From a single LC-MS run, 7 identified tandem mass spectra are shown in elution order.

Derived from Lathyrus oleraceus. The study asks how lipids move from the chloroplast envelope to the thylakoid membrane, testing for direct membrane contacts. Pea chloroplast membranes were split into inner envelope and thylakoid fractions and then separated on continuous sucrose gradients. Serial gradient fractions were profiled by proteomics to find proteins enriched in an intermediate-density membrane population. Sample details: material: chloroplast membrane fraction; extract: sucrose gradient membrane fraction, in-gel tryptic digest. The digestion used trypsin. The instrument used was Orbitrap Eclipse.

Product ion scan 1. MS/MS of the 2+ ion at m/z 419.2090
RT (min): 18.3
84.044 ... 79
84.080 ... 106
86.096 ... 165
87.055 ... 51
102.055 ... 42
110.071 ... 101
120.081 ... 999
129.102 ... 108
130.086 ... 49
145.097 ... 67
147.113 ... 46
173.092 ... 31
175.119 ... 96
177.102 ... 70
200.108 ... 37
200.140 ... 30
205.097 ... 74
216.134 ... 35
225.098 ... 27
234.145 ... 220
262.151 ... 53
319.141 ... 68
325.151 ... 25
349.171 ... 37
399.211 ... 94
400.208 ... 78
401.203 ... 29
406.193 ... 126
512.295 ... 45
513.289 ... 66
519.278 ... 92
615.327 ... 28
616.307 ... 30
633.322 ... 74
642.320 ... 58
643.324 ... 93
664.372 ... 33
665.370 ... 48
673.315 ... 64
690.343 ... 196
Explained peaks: imm(K-17) = 84.080; imm(L/I) = 86.096; imm(N) = 87.055; imm(F) = 120.081; y1-18 = 129.102; y1-17 = 130.086; y1 = 147.113; a2 = 177.102; b2 = 205.097; y2-18 = 216.134; y2 = 234.145; b3 = 319.141; y3 = 349.171; y4 = 406.193; y5 = 519.278; y6 = 633.322; y7-17 = 673.315; y7 = 690.343
Proposed peptide: FGNLGDSK (very strong, 99%)

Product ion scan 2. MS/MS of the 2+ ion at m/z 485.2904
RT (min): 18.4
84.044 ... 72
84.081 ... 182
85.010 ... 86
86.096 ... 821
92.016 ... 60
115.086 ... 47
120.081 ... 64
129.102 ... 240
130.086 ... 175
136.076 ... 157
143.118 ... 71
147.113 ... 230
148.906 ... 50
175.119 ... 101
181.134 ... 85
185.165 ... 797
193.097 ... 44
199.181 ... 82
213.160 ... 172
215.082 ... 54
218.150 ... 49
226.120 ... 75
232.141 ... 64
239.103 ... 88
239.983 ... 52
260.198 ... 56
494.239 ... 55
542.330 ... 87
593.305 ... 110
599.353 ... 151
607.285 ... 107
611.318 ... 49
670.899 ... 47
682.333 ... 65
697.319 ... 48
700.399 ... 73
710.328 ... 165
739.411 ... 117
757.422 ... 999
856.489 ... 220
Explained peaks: imm(Q-17) = 84.044; imm(K-17) = 84.081; imm(L/I) = 86.096; y1-18 = 129.102; y1-17 = 130.086; y1 = 147.113; a2 = 185.165; b2 = 213.160; PQ internal = 226.120; y5 = 542.330; y6 = 599.353; y7 = 700.399; y8-18 = 739.411; y8 = 757.422; y9 = 856.489
Proposed peptide: IVGTGPQAVK (very strong, 99%)

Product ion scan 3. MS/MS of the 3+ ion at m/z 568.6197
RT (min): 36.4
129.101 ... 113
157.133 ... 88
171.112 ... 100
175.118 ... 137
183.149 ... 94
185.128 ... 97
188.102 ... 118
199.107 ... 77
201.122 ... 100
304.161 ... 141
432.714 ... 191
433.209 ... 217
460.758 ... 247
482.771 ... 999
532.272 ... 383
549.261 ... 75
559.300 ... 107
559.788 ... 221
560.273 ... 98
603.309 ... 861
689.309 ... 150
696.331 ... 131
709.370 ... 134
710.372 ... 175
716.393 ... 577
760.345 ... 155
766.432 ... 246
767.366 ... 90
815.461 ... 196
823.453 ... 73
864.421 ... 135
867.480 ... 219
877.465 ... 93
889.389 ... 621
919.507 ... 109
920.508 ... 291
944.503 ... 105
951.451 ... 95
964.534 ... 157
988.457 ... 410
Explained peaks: IA-28 internal = 157.133; AV internal = 171.112; y1 = 175.118; IA internal = 185.128; y2 = 304.161; y4 = 532.272; y5 = 603.309; b6 = 689.309; y6 = 716.393; b7 = 760.345; y7 = 815.461; b8 = 889.389; y8 = 944.503; b9 = 988.457
Proposed peptide: KESTNEAEVIAVEER (very strong, 99%)

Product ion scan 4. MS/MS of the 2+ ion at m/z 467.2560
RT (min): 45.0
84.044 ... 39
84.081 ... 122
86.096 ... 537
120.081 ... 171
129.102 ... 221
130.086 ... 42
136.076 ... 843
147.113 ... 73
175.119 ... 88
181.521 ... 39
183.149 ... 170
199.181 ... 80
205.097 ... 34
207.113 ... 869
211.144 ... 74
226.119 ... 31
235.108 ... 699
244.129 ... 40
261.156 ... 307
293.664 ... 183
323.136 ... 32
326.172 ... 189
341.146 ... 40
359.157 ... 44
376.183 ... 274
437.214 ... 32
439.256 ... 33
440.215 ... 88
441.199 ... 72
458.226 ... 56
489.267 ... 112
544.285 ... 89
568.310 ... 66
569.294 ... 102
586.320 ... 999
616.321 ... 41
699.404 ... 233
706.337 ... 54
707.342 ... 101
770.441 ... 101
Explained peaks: imm(K-17) = 84.081; imm(L/I) = 86.096; y1-18 = 129.102; y1-17 = 130.086; imm(Y) = 136.076; y1 = 147.113; LP-28 internal = 183.149; a2 = 207.113; LP internal = 211.144; b2 = 235.108; y2-17 = 244.129; y2 = 261.156; y5^2 = 293.664; PID internal = 326.172; y3-17 = 359.157; y3 = 376.183; LPID internal = 439.256; PIDN internal = 440.215; y4 = 489.267; y5-18 = 568.310; y5-17 = 569.294; y5 = 586.320; y6 = 699.404; y7 = 770.441
Proposed peptide: YALPIDNK (very strong, 99%)

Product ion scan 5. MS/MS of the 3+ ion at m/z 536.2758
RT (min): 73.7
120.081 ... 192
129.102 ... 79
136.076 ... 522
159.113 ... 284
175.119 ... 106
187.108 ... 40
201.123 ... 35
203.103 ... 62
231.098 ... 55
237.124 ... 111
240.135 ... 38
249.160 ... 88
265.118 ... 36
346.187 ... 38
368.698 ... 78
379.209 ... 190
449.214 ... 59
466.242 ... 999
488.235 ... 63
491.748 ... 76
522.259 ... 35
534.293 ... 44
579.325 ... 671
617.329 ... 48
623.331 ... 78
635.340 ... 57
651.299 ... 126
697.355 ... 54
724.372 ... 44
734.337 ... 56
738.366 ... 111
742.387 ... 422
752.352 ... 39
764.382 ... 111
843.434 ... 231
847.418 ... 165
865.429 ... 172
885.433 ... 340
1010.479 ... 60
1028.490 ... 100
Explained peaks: imm(F) = 120.081; imm(Y) = 136.076; y1 = 175.119; LS internal = 201.123; a2 = 203.103; b2 = 231.098; TY-28 internal = 237.124; TY internal = 265.118; y3 = 379.209; y4-17 = 449.214; y4 = 466.242; b4 = 488.235; KEYL internal = 534.293; y5 = 579.325; b5 = 651.299; y6-18 = 724.372; y6 = 742.387; b6 = 764.382; y7 = 843.434; b7-18 = 847.418; b7 = 865.429; b8-18 = 1010.479; b8 = 1028.490
Proposed peptide: TEKEYLTYLSGFR (very strong, 99%)

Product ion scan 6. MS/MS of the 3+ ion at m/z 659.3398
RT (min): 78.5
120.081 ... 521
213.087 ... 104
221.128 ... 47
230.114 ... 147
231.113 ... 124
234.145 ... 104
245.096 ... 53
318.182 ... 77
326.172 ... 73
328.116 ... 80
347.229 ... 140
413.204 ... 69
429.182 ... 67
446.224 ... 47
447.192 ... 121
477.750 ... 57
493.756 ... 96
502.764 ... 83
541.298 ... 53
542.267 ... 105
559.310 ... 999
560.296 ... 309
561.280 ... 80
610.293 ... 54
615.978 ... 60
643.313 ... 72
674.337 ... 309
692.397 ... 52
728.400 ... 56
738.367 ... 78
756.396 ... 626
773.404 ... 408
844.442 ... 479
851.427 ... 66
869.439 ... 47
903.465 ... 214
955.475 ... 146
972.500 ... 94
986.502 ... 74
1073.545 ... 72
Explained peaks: imm(F) = 120.081; DP internal = 213.087; TQ internal = 230.114; y2 = 234.145; PM[Oxidation] internal = 245.096; PDL internal = 326.172; DPD internal = 328.116; y3 = 347.229; PDLS internal = 413.204; PM[Oxidation]TT internal = 447.192; y9-18^2 = 477.750; y5-18 = 541.298; b5-18 = 542.267; y5 = 559.310; PM[Oxidation]TTPV internal = 643.313; y6 = 674.337; b7-64 = 692.397; a7 = 728.400; b7 = 756.396; y7 = 773.404; y8 = 844.442; b8 = 903.465; y9-17 = 955.475; y9 = 972.500; b9-18 = 986.502; y10 = 1073.545
Proposed peptide: IPM[Oxidation]TTPVFTQAVDPDLSK (very strong, 99%)

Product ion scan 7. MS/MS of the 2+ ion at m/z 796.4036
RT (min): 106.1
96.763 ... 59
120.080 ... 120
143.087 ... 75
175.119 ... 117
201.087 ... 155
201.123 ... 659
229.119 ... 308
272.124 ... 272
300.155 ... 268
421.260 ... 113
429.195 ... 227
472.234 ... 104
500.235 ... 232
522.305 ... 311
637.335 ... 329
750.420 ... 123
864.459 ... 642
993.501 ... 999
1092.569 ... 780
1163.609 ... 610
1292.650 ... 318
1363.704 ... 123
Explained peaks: imm(F) = 120.080; y1 = 175.119; AE internal = 201.087; a2 = 201.123; b2 = 229.119; AEA internal = 272.124; b3 = 300.155; y3 = 421.260; b4 = 429.195; b5 = 500.235; y4 = 522.305; y5 = 637.335; y6 = 750.420; y7 = 864.459; y8 = 993.501; y9 = 1092.569; y10 = 1163.609; y11 = 1292.650
Proposed peptide: DLAEAVENLDTFVR (very strong, 99%)